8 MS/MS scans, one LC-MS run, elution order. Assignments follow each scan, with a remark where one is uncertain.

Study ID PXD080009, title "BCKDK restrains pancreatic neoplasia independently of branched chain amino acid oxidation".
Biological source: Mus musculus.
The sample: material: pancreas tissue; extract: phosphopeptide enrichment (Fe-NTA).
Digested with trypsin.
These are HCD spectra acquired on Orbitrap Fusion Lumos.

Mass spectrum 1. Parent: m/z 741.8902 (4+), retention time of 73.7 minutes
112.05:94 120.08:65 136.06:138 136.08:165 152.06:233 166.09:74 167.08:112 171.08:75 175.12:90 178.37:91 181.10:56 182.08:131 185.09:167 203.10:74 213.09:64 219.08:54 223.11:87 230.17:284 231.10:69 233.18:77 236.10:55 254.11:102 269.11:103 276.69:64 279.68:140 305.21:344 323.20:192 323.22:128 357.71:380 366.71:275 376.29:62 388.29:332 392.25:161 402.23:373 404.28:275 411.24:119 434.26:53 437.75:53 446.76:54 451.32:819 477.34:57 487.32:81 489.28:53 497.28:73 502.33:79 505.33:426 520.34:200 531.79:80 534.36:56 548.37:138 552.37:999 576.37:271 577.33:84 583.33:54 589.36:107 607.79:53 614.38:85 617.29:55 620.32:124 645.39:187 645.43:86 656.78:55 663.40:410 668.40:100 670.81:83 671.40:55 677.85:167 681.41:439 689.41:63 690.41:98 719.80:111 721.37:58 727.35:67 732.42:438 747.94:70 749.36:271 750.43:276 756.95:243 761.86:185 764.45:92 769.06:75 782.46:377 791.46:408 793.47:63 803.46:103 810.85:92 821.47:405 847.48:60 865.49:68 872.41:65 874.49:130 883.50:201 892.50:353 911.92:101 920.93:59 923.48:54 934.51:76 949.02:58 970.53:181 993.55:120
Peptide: (tmtpro)-VTASSAATSK(tmtpro)S(ph)PSMSTTETK(tmtpro) (more likely than not); (tmtpro)-VTASSAATS(ph)K(tmtpro)SPSMSTTETK(tmtpro) (less likely)
Too few site-determining ions to place the modification firmly.
Assigned peaks for the first candidate: 167.08 [internal PS-18]; 185.09 [internal PS]; 203.10 [internal TT]; 213.09 [internal TE-18]; 219.08 [internal SM]; 231.10 [internal TE]; 276.69 [y2^2+]; 305.21 [intact tag]; 376.29 [a1]; 404.28 [b1]; 451.32 [y1]; 477.34 [a2]; 487.32 [b2-18]; 502.33 [internal SK(tmtpro)-18]; 505.33 [b2]; 520.34 [internal SK(tmtpro)]; 534.36 [y2-18]; 548.37 [a3]; 552.37 [y2]; 576.37 [b3]; 645.39 [b4-18]; 663.40 [b4]; 677.85 [y10-98^2+]; 681.41 [y3]; 732.42 [b5-18]; 747.94 [b10-18^2+]; 750.43 [b5]; 756.95 [b10^2+]; 764.45 [y4-18]; 782.46 [y4]; 791.46 [b11-98^2+]; 793.47 [a6]; 803.46 [b6-18]; 821.47 [b6]; 865.49 [y5-18]; 874.49 [b7-18]; 883.50 [y5]; 892.50 [b7]; 923.48 [b13-18^2+]; 949.02 [b14-98^2+]; 970.53 [y6]; 993.55 [b8]

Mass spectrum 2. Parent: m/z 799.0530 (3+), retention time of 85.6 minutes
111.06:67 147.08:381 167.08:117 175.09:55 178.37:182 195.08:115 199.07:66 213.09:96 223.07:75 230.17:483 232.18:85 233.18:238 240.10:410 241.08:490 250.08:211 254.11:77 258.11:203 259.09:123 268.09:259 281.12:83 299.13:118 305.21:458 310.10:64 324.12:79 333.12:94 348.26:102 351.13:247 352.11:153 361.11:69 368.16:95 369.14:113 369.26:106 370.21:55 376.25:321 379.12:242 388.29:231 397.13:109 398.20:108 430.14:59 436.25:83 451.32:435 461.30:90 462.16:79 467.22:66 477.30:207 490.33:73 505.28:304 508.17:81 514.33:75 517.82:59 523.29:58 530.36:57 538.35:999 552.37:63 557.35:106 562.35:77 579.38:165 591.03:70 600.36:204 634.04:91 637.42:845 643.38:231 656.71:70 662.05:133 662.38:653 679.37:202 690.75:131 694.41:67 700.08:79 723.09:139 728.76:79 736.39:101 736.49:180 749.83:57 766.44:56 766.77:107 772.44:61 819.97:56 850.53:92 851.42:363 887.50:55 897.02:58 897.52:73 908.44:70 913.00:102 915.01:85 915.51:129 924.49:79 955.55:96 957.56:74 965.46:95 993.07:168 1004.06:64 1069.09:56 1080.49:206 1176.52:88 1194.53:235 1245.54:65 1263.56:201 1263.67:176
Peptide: (ac)-SEGK(tmtpro)DC(cam)GGGDALS(ph)NGIK(tmtpro) (less likely)
Assigned peaks: 241.08 [b2-18]; 259.09 [b2]; 305.21 [intact tag]; 451.32 [y1]; 1080.49 [b7]; 1176.52 [b9-18]; 1194.53 [b9]

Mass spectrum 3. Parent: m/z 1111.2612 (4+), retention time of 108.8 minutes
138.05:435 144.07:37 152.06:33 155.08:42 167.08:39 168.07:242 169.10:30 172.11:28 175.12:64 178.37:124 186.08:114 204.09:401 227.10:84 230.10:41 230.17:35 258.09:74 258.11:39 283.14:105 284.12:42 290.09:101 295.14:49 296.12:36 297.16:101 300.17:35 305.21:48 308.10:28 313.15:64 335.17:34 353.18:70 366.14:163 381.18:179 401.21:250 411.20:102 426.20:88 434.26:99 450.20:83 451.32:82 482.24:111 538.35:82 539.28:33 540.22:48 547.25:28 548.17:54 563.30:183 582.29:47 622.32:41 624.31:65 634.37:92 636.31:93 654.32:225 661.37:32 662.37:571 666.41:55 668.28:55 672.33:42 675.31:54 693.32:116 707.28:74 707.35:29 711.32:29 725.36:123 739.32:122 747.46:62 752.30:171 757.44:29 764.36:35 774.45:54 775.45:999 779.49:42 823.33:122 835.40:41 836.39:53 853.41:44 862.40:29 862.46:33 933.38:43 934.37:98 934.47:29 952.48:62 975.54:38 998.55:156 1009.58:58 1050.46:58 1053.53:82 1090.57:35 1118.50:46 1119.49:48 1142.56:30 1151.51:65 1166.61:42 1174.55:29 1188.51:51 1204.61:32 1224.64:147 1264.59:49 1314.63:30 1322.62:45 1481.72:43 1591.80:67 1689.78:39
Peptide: (tmtpro)-EEVIPGS(ph)PEPC(cam)PGQQAPGPEPSQPAQELTVQAPSS(ph)PER (more likely than not); (tmtpro)-EEVIPGS(ph)PEPC(cam)PGQQAPGPEPSQPAQELTVQAPS(ph)SPER (less likely)
Too few site-determining ions to place the modification firmly.
Assigned peaks for the first candidate: 155.08 [internal PG]; 169.10 [internal AP]; 175.12 [y1]; 227.10 [internal PE]; 230.10 [internal PC(cam)-28]; 258.09 [internal PC(cam)]; 258.11 [internal QE]; 283.14 [internal PGQ]; 284.12 [internal GPE]; 295.14 [internal PSQ-18]; 297.16 [internal QAP]; 305.21 [intact tag]; 313.15 [internal PSQ]; 381.18 [internal PGPE]; 401.21 [y3]; 411.20 [internal PGQQ]; 426.20 [internal PAQE]; 434.26 [b1]; 482.24 [internal PGQQA]; 539.28 [internal PAQEL]; 540.22 [internal PC(cam)PGQ]; 548.17 [internal PGS(ph)PE]; 563.30 [b2]; 634.37 [a3]; 654.32 [y6-98]; 662.37 [b3]; 668.28 [internal PC(cam)PGQQ]; 725.36 [y7-98]; 747.46 [a4]; 752.30 [y6]; 757.44 [b4-18]; 775.45 [b4]; 823.33 [y7]; 836.39 [y15-18^2+]; 853.41 [y8-98]; 933.38 [y8-18]; 934.37 [y8-17]; 952.48 [y9-98]; 998.55 [b7-98]; 1050.46 [y9]; 1053.53 [y10-98]; 1142.56 [y22-98^2+]; 1151.51 [y10]; 1166.61 [y11-98]; 1224.64 [b9-98]; 1264.59 [y11]; 1322.62 [b9]; 1481.72 [b11-98]; 1591.80 [y15-98]; 1689.78 [y15]

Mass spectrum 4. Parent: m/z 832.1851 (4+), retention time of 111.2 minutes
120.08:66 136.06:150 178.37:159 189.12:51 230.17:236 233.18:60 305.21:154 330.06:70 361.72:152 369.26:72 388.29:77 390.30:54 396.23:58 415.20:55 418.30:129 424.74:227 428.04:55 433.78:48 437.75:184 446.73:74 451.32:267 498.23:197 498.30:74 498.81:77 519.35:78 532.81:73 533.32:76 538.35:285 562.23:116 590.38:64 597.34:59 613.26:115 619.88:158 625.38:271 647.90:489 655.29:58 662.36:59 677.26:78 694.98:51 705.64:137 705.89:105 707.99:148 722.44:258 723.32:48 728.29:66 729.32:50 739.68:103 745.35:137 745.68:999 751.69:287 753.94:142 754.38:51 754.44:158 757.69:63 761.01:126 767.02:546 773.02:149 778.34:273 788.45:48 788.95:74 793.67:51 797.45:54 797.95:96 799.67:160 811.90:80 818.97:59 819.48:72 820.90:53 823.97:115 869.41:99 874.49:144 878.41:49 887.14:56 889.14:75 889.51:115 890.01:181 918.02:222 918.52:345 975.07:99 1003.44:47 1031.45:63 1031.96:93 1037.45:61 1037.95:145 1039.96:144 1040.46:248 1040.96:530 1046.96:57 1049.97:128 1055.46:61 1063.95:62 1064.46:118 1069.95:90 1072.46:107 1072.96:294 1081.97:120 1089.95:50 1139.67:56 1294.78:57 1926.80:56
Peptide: (tmtpro)-ITVEK(tmtpro)DPDSALGISDGETS(ph)PSSK(tmtpro) (highly likely)
Monoisotopic mass: 3324.7159 Da
Order not fixed by the main ion series: V3-K5, P7-D8, A10-L11, I13-S19
Assigned peaks: 305.21 [intact tag]; 361.72 [y4^2+]; 390.30 [a1]; 396.23 [y5-98^2+]; 418.30 [b1]; 451.32 [y1]; 519.35 [b2]; 538.35 [y2]; 590.38 [b5^2+]; 625.38 [y3]; 647.90 [b6^2+]; 722.44 [y4]; 753.94 [b8^2+]; 754.44 [b8^2+ 13C]; 788.45 [b9-18^2+]; 788.95 [b9-18^2+ 13C]; 797.45 [b9^2+]; 797.95 [b9^2+ 13C]; 823.97 [b10-18^2+]; 889.51 [b11^2+]; 890.01 [b11^2+ 13C]; 918.02 [b12^2+]; 918.52 [b12^2+ 13C]; 1294.78 [b6]

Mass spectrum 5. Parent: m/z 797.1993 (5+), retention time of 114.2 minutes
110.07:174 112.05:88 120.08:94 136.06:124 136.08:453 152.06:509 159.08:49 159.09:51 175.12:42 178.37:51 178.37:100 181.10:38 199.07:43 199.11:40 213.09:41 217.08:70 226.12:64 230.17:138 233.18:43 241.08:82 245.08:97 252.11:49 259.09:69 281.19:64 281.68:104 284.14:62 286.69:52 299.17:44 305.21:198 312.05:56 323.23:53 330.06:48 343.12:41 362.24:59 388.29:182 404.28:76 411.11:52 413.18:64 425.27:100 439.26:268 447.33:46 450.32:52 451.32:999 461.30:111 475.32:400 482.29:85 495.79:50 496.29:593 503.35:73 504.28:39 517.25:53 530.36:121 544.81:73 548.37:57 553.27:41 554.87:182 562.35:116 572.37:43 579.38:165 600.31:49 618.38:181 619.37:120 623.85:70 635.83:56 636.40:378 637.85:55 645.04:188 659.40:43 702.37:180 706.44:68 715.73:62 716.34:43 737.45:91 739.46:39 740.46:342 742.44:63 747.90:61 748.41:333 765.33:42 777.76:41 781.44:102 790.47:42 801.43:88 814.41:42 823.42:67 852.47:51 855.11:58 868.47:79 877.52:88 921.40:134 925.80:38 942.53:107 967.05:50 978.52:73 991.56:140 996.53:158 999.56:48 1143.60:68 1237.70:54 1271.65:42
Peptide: (tmtpro)-GLPPAHNPWEPK(tmtpro)PDWAC(cam)S(ph)GSLGSDTGQK(tmtpro) (about even); (tmtpro)-GLPPAHNPWEPK(tmtpro)PDWAC(cam)SGS(ph)LGSDTGQK(tmtpro) (about even)
Too few site-determining ions to place the modification firmly.
Assigned peaks for the first candidate: 110.07 [imm. H]; 159.08 [internal TG]; 159.09 [imm. W]; 199.07 [internal DT-18]; 213.09 [internal PD]; 217.08 [internal DT]; 252.11 [internal HN]; 281.68 [y2-17^2+]; 284.14 [internal PW]; 305.21 [intact tag]; 362.24 [b1]; 413.18 [internal PWE]; 439.26 [b6^2+]; 447.33 [a2]; 451.32 [y1]; 475.32 [b2]; 496.29 [b7^2+]; 517.25 [internal PPAHN]; 530.36 [internal PK(tmtpro)]; 544.81 [b8^2+]; 562.35 [y2-17]; 572.37 [b3]; 579.38 [y2]; 619.37 [y3-17]; 636.40 [y3]; 637.85 [b9^2+]; 645.04 [b12^3+]; 659.40 [internal EPK(tmtpro)]; 702.37 [b10^2+]; 715.73 [b14^3+]; 737.45 [y4]; 740.46 [b5]; 742.44 [internal PK(tmtpro)PD]; 777.76 [b15^3+]; 801.43 [b16^3+]; 852.47 [y5]; 877.52 [b6]; 942.53 [internal PWEPK(tmtpro)]; 967.05 [b12^2+]; 978.52 [y7-18]; 991.56 [b7]; 996.53 [y7]; 999.56 [internal PK(tmtpro)PDWA]

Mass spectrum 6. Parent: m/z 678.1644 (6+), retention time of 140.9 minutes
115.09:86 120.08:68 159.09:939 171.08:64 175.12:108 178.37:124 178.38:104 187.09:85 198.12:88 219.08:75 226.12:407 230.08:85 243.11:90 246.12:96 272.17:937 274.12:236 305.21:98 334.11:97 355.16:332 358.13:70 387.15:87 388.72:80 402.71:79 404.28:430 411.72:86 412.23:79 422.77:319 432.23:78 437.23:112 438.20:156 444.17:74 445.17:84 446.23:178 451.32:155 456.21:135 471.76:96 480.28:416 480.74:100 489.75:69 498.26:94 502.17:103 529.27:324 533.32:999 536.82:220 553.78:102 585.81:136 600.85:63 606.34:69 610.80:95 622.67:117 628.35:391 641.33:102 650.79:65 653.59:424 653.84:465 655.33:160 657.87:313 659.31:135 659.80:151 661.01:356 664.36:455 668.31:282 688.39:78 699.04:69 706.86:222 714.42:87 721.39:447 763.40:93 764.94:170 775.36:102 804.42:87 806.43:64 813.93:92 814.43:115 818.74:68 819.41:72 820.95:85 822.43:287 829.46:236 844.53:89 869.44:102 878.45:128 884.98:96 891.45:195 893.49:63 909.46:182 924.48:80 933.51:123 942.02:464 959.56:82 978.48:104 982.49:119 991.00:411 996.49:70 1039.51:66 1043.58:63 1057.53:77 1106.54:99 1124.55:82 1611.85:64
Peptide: (tmtpro)-VEMGTSSQNDVDMSWIPQETLNQINK(tmtpro)AS(ph)PR (highly likely)
Monoisotopic mass: 4062.9677 Da
Order not fixed by the main ion series: N9-N25, K26-S28
Assigned peaks: 159.09 [imm. W]; 175.12 [y1]; 272.17 [y2]; 305.21 [intact tag]; 334.11 [internal DMS]; 355.16 [internal PQE]; 358.13 [internal QND]; 404.28 [b1]; 412.23 [y4-98]; 422.77 [y5-98^2+]; 444.17 [internal NDVD]; 445.17 [internal SQND]; 456.21 [internal PQET]; 471.76 [y5^2+]; 533.32 [b2]; 664.36 [b3]; 721.39 [b4]; 804.42 [b5-18]; 822.43 [b5]; 844.53 [y5-98]; 869.44 [y12-17^2+]; 891.45 [b6-18]; 909.46 [b6]; 978.48 [b7-18]; 996.49 [b7]; 1106.54 [b8-18]; 1124.55 [b8]

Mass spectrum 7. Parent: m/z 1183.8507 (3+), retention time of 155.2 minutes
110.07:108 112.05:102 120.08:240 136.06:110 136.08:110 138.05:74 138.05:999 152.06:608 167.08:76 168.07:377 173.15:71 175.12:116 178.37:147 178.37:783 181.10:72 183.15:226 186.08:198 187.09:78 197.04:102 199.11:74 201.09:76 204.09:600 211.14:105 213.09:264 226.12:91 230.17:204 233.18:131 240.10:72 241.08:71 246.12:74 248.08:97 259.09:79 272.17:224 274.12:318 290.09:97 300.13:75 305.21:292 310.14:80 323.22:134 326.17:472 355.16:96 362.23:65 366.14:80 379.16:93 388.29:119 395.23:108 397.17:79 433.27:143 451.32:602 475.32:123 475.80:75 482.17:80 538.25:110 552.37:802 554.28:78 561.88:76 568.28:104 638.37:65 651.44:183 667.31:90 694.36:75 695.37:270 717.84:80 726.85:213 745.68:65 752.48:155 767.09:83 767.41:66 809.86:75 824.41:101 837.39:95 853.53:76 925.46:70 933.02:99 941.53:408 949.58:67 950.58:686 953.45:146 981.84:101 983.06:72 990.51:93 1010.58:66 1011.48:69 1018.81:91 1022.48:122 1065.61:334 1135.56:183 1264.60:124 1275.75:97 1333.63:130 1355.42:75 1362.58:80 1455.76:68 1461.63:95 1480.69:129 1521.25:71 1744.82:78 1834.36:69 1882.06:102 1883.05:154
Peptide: unknown

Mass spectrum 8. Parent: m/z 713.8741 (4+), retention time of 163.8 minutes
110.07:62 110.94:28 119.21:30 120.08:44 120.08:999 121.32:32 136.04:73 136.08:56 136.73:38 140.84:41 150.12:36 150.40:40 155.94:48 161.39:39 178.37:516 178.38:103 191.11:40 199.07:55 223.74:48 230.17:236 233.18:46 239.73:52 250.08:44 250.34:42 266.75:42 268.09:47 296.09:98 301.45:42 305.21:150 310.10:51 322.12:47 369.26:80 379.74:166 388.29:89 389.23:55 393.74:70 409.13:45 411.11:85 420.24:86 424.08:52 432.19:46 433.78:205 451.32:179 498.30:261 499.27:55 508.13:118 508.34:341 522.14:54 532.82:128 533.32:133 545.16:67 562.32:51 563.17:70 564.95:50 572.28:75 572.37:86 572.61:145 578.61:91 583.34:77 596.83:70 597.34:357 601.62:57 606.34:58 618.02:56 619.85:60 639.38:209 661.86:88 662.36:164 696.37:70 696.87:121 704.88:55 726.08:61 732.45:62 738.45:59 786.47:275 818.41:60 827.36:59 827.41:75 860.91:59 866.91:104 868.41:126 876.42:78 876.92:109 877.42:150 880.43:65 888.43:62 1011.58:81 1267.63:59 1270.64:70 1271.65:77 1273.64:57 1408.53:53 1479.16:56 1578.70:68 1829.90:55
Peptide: unknown